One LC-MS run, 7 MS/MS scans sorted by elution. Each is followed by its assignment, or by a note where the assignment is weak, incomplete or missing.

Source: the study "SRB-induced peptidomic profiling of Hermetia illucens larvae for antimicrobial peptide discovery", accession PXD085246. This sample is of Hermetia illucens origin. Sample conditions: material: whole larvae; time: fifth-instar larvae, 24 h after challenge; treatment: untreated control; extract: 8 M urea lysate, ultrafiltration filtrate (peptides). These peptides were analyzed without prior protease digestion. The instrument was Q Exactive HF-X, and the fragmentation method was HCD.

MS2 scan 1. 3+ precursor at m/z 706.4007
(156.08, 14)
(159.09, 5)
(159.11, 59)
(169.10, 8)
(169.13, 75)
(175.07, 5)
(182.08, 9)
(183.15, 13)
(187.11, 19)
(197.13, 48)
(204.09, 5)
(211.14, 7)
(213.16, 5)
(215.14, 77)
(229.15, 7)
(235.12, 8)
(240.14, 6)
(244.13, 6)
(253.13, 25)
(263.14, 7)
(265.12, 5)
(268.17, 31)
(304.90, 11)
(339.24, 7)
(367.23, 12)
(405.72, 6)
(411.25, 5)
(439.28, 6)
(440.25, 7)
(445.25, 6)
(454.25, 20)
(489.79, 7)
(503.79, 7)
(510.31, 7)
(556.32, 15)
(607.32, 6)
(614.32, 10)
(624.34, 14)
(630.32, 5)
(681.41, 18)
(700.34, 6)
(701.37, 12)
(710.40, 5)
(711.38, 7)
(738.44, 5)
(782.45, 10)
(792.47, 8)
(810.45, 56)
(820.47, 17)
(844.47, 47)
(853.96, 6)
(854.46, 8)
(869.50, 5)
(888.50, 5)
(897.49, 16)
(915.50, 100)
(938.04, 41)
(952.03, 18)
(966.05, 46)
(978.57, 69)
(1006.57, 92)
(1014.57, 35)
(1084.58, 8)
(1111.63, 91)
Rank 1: SVGVDRPVPVPVAYNRPVPV - 99%
Monoisotopic mass: 2116.1793 Da | Bond coverage: 12 of 19
Annotation:
(156.08, 14) unknown
(159.09, 5) unknown
(159.11, 59) a2
(169.10, 8) b2-H2O
(169.13, 75) unknown
(175.07, 5) unknown
(182.08, 9) unknown
(183.15, 13) unknown
(187.11, 19) b2
(197.13, 48) y2-H2O
(204.09, 5) unknown
(211.14, 7) unknown
(213.16, 5) unknown
(215.14, 77) y2
(229.15, 7) unknown
(235.12, 8) unknown
(240.14, 6) unknown
(244.13, 6) b3
(253.13, 25) unknown
(263.14, 7) unknown
(265.12, 5) unknown
(268.17, 31) internal-PVA
(304.90, 11) unknown
(339.24, 7) unknown
(367.23, 12) internal-VPVA
(405.72, 6) b8++
(411.25, 5) unknown
(439.28, 6) unknown
(440.25, 7) unknown
(445.25, 6) b9-H2O++
(454.25, 20) b9++
(489.79, 7) unknown
(503.79, 7) b10++
(510.31, 7) unknown
(556.32, 15) y10++
(607.32, 6) unknown
(614.32, 10) b6
(624.34, 14) unknown
(630.32, 5) unknown
(681.41, 18) y6
(700.34, 6) unknown
(701.37, 12) internal-PVAYNR
(710.40, 5) unknown
(711.38, 7) b7
(738.44, 5) unknown
(782.45, 10) a8
(792.47, 8) unknown
(810.45, 56) b8
(820.47, 17) unknown
(844.47, 47) y7
(853.96, 6) unknown
(854.46, 8) unknown
(869.50, 5) unknown
(888.50, 5) unknown
(897.49, 16) unknown
(915.50, 100) y8
(938.04, 41) unknown
(952.03, 18) b18++
(966.05, 46) y18++
(978.57, 69) a10
(1006.57, 92) b10
(1014.57, 35) y9
(1084.58, 8) unknown
(1111.63, 91) y10

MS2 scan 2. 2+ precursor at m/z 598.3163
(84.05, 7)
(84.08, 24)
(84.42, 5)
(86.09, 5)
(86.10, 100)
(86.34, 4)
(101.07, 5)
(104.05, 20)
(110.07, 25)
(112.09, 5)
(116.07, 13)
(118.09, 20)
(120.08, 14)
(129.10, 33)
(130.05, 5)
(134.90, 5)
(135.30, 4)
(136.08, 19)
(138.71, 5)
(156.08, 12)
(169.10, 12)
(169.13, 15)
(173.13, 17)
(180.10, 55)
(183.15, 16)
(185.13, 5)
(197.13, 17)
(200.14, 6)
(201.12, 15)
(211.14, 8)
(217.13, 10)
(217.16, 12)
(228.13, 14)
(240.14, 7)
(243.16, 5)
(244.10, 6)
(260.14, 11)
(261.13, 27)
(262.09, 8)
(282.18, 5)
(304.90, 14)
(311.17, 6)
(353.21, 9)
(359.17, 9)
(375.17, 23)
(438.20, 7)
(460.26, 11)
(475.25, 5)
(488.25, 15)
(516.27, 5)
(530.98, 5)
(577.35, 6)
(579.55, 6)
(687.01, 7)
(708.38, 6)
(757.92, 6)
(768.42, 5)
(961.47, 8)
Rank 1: LM[+15.9949]NIMKMTVV - 95%
Monoisotopic mass: 1194.6175 Da | Bond coverage: 5 of 9
Annotation:
(84.05, 7) unknown
(84.08, 24) imm. K-NH3
(84.42, 5) unknown
(86.09, 5) unknown
(86.10, 100) imm. L/I
(86.34, 4) unknown
(101.07, 5) unknown
(104.05, 20) imm. M
(110.07, 25) unknown
(112.09, 5) unknown
(116.07, 13) unknown
(118.09, 20) y1
(120.08, 14) unknown
(129.10, 33) unknown
(130.05, 5) unknown
(134.90, 5) unknown
(135.30, 4) unknown
(136.08, 19) unknown
(138.71, 5) unknown
(156.08, 12) unknown
(169.10, 12) unknown
(169.13, 15) unknown
(173.13, 17) unknown
(180.10, 55) unknown
(183.15, 16) unknown
(185.13, 5) unknown
(197.13, 17) b2-CH4SO
(200.14, 6) unknown
(201.12, 15) unknown
(211.14, 8) unknown
(217.13, 10) unknown
(217.16, 12) y2
(228.13, 14) unknown
(240.14, 7) unknown
(243.16, 5) unknown
(244.10, 6) unknown
(260.14, 11) unknown
(261.13, 27) b2
(262.09, 8) unknown
(282.18, 5) unknown
(304.90, 14) unknown
(311.17, 6) b3-CH4SO
(353.21, 9) unknown
(359.17, 9) internal-NIM
(375.17, 23) b3
(438.20, 7) unknown
(460.26, 11) a4
(475.25, 5) unknown
(488.25, 15) b4
(516.27, 5) unknown
(530.98, 5) unknown
(577.35, 6) unknown
(579.55, 6) unknown
(687.01, 7) unknown
(708.38, 6) y6
(757.92, 6) unknown
(768.42, 5) unknown
(961.47, 8) b8-H2O

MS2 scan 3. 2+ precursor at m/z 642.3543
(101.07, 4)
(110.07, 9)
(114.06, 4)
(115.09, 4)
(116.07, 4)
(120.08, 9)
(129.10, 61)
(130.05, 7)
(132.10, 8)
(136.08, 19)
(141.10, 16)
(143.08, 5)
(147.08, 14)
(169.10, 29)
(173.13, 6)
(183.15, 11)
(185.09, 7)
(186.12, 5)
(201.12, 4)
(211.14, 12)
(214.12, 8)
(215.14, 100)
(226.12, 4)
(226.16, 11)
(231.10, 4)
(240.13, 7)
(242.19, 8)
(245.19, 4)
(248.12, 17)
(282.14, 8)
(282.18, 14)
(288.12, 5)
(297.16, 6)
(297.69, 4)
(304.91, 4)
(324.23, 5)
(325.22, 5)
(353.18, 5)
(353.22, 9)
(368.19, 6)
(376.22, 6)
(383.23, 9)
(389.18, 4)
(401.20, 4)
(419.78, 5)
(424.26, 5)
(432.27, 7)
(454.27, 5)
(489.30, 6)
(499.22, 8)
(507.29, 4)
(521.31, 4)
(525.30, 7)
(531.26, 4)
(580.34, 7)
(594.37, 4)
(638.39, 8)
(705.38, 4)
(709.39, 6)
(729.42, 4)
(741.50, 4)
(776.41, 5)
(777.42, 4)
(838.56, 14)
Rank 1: AAAYTAPIAAPAPV - 98%
Monoisotopic mass: 1282.6921 Da | Bond coverage: 7 of 13
Annotation:
(101.07, 4) unknown
(110.07, 9) unknown
(114.06, 4) unknown
(115.09, 4) a2
(116.07, 4) unknown
(120.08, 9) unknown
(129.10, 61) unknown
(130.05, 7) unknown
(132.10, 8) unknown
(136.08, 19) imm. Y
(141.10, 16) unknown
(143.08, 5) b2
(147.08, 14) unknown
(169.10, 29) unknown
(173.13, 6) unknown
(183.15, 11) unknown
(185.09, 7) unknown
(186.12, 5) a3
(201.12, 4) unknown
(211.14, 12) unknown
(214.12, 8) b3
(215.14, 100) y2
(226.12, 4) unknown
(226.16, 11) unknown
(231.10, 4) unknown
(240.13, 7) internal-AAP
(242.19, 8) unknown
(245.19, 4) unknown
(248.12, 17) unknown
(282.14, 8) unknown
(282.18, 14) internal-API
(288.12, 5) unknown
(297.16, 6) unknown
(297.69, 4) unknown
(304.91, 4) unknown
(324.23, 5) unknown
(325.22, 5) unknown
(353.18, 5) unknown
(353.22, 9) unknown
(368.19, 6) unknown
(376.22, 6) unknown
(383.23, 9) y4
(389.18, 4) unknown
(401.20, 4) unknown
(419.78, 5) unknown
(424.26, 5) unknown
(432.27, 7) unknown
(454.27, 5) y5
(489.30, 6) unknown
(499.22, 8) unknown
(507.29, 4) unknown
(521.31, 4) internal-PIAAPA
(525.30, 7) y6
(531.26, 4) b6-H2O
(580.34, 7) unknown
(594.37, 4) unknown
(638.39, 8) y7
(705.38, 4) unknown
(709.39, 6) unknown
(729.42, 4) unknown
(741.50, 4) unknown
(776.41, 5) unknown
(777.42, 4) unknown
(838.56, 14) unknown

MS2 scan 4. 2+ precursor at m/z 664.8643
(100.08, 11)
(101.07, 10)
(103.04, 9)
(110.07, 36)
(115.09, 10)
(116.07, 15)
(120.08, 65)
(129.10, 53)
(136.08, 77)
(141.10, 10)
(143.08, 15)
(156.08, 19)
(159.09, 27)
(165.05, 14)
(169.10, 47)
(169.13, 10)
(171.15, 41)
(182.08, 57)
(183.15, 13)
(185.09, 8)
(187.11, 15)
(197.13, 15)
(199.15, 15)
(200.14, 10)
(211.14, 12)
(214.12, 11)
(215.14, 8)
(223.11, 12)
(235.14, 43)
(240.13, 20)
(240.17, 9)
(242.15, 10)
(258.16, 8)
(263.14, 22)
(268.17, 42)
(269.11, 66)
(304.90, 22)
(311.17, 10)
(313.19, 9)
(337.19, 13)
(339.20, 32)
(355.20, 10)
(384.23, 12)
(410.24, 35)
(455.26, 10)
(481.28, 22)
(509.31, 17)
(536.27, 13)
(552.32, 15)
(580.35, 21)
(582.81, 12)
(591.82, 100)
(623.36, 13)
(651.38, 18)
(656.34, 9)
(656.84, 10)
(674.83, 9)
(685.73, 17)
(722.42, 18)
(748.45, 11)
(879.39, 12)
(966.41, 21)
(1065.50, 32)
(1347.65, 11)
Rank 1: AAAPAVAAVAPAVSY - 98%
Monoisotopic mass: 1327.7136 Da | Bond coverage: 10 of 14
Annotation:
(100.08, 11) unknown
(101.07, 10) unknown
(103.04, 9) unknown
(110.07, 36) unknown
(115.09, 10) a2
(116.07, 15) unknown
(120.08, 65) unknown
(129.10, 53) unknown
(136.08, 77) imm. Y
(141.10, 10) unknown
(143.08, 15) b2
(156.08, 19) unknown
(159.09, 27) unknown
(165.05, 14) unknown
(169.10, 47) unknown
(169.13, 10) unknown
(171.15, 41) unknown
(182.08, 57) y1
(183.15, 13) unknown
(185.09, 8) unknown
(187.11, 15) unknown
(197.13, 15) unknown
(199.15, 15) unknown
(200.14, 10) unknown
(211.14, 12) unknown
(214.12, 11) b3
(215.14, 8) unknown
(223.11, 12) unknown
(235.14, 43) unknown
(240.13, 20) internal-AAP
(240.17, 9) unknown
(242.15, 10) internal-AVA
(258.16, 8) unknown
(263.14, 22) unknown
(268.17, 42) internal-PAV
(269.11, 66) y2
(304.90, 22) unknown
(311.17, 10) b4
(313.19, 9) internal-AVAA
(337.19, 13) unknown
(339.20, 32) internal-APAV
(355.20, 10) internal-PAVS
(384.23, 12) unknown
(410.24, 35) internal-PAVAA
(455.26, 10) unknown
(481.28, 22) b6
(509.31, 17) internal-PAVAAV
(536.27, 13) y5
(552.32, 15) b7
(580.35, 21) unknown
(582.81, 12) unknown
(591.82, 100) unknown
(623.36, 13) b8
(651.38, 18) unknown
(656.34, 9) parent-NH3++
(656.84, 10) parent-NH3++ 13C
(674.83, 9) unknown
(685.73, 17) unknown
(722.42, 18) b9
(748.45, 11) unknown
(879.39, 12) unknown
(966.41, 21) unknown
(1065.50, 32) unknown
(1347.65, 11) unknown

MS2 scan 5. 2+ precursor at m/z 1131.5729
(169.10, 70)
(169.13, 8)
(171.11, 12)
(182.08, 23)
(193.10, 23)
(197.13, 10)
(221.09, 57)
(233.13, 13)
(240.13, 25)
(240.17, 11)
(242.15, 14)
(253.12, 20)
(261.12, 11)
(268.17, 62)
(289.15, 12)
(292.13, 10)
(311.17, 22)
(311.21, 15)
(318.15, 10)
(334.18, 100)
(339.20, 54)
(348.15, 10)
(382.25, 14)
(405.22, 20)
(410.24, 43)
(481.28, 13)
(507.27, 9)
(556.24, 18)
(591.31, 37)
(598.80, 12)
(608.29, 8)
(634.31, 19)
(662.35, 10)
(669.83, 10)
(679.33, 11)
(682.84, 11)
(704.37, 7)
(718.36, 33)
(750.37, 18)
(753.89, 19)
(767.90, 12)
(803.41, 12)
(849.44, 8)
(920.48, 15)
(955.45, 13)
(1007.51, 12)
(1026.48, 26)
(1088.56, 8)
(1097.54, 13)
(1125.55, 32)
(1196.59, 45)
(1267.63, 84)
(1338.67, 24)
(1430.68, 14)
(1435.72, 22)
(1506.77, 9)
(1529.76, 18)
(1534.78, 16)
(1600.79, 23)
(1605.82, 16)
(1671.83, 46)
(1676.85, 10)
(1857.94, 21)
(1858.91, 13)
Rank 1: PYSGLGWGHAVAAPAVAAYHAPV - 85%
Monoisotopic mass: 2261.1382 Da | Bond coverage: 12 of 22
Annotation:
(169.10, 70) unknown
(169.13, 8) unknown
(171.11, 12) unknown
(182.08, 23) unknown
(193.10, 23) unknown
(197.13, 10) y2-H2O
(221.09, 57) unknown
(233.13, 13) a2
(240.13, 25) internal-AAP
(240.17, 11) unknown
(242.15, 14) internal-AVA
(253.12, 20) unknown
(261.12, 11) b2
(268.17, 62) y3-H2O
(289.15, 12) unknown
(292.13, 10) unknown
(311.17, 22) internal-AAPA
(311.21, 15) unknown
(318.15, 10) unknown
(334.18, 100) unknown
(339.20, 54) internal-VAAP
(348.15, 10) b3
(382.25, 14) unknown
(405.22, 20) internal-VAAY
(410.24, 43) internal-PAVAA
(481.28, 13) unknown
(507.27, 9) unknown
(556.24, 18) unknown
(591.31, 37) unknown
(598.80, 12) b12++
(608.29, 8) unknown
(634.31, 19) b13++
(662.35, 10) unknown
(669.83, 10) unknown
(679.33, 11) unknown
(682.84, 11) b14++
(704.37, 7) unknown
(718.36, 33) b15++
(750.37, 18) unknown
(753.89, 19) unknown
(767.90, 12) b16++
(803.41, 12) b17++
(849.44, 8) unknown
(920.48, 15) unknown
(955.45, 13) b9
(1007.51, 12) unknown
(1026.48, 26) b10
(1088.56, 8) unknown
(1097.54, 13) unknown
(1125.55, 32) b11
(1196.59, 45) b12
(1267.63, 84) b13
(1338.67, 24) unknown
(1430.68, 14) unknown
(1435.72, 22) b15
(1506.77, 9) unknown
(1529.76, 18) unknown
(1534.78, 16) b16
(1600.79, 23) unknown
(1605.82, 16) b17
(1671.83, 46) unknown
(1676.85, 10) b18
(1857.94, 21) unknown
(1858.91, 13) unknown

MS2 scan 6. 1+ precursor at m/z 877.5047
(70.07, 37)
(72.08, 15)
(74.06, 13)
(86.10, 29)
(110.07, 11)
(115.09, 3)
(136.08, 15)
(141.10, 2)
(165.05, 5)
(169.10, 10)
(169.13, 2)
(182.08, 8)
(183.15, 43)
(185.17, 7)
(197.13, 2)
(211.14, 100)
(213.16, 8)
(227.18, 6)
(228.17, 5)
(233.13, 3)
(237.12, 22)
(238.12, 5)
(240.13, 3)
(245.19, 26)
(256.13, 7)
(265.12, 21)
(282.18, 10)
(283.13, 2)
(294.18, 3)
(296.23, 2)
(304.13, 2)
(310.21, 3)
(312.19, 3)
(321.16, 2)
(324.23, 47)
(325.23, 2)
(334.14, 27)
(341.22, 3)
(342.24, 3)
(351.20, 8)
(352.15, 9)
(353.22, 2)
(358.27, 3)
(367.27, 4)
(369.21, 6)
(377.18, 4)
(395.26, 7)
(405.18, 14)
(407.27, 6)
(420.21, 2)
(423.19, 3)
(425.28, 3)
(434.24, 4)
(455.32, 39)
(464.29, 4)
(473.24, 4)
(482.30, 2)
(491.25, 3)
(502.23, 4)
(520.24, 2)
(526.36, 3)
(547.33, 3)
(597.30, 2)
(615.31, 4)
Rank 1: TYSAPLLL - 95%
Monoisotopic mass: 876.4957 Da | Bond coverage: 5 of 7
Annotation:
(70.07, 37) imm. P
(72.08, 15) unknown
(74.06, 13) a1
(86.10, 29) imm. L/I
(110.07, 11) unknown
(115.09, 3) unknown
(136.08, 15) imm. Y
(141.10, 2) unknown
(165.05, 5) unknown
(169.10, 10) unknown
(169.13, 2) unknown
(182.08, 8) unknown
(183.15, 43) unknown
(185.17, 7) unknown
(197.13, 2) unknown
(211.14, 100) unknown
(213.16, 8) unknown
(227.18, 6) y2-H2O
(228.17, 5) unknown
(233.13, 3) unknown
(237.12, 22) a2
(238.12, 5) internal-SAP-H2O
(240.13, 3) unknown
(245.19, 26) y2
(256.13, 7) internal-SAP
(265.12, 21) b2
(282.18, 10) internal-APL
(283.13, 2) unknown
(294.18, 3) unknown
(296.23, 2) unknown
(304.13, 2) unknown
(310.21, 3) unknown
(312.19, 3) unknown
(321.16, 2) unknown
(324.23, 47) internal-PLL
(325.23, 2) unknown
(334.14, 27) unknown
(341.22, 3) unknown
(342.24, 3) unknown
(351.20, 8) unknown
(352.15, 9) b3
(353.22, 2) unknown
(358.27, 3) y3
(367.27, 4) unknown
(369.21, 6) internal-SAPL
(377.18, 4) unknown
(395.26, 7) internal-APLL
(405.18, 14) b4-H2O
(407.27, 6) unknown
(420.21, 2) unknown
(423.19, 3) b4
(425.28, 3) unknown
(434.24, 4) unknown
(455.32, 39) y4
(464.29, 4) unknown
(473.24, 4) unknown
(482.30, 2) unknown
(491.25, 3) unknown
(502.23, 4) b5-H2O
(520.24, 2) b5
(526.36, 3) y5
(547.33, 3) unknown
(597.30, 2) unknown
(615.31, 4) b6-H2O

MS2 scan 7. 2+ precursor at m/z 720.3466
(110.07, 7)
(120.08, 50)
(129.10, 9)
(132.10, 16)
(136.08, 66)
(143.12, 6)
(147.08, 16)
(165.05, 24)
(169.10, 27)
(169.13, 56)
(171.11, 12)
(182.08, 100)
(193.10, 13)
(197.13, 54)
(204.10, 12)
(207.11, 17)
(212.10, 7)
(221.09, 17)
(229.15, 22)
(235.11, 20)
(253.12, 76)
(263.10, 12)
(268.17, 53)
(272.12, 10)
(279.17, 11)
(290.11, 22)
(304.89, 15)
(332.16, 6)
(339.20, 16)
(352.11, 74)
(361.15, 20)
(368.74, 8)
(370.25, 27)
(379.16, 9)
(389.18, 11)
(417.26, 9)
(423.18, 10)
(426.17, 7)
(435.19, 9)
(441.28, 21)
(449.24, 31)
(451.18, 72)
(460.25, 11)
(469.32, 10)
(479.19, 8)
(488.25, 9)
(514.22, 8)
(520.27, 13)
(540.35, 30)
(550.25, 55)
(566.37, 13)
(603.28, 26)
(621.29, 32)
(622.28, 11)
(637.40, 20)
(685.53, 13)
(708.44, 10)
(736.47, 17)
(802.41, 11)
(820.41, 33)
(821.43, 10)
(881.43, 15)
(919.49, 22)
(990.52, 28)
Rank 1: not identified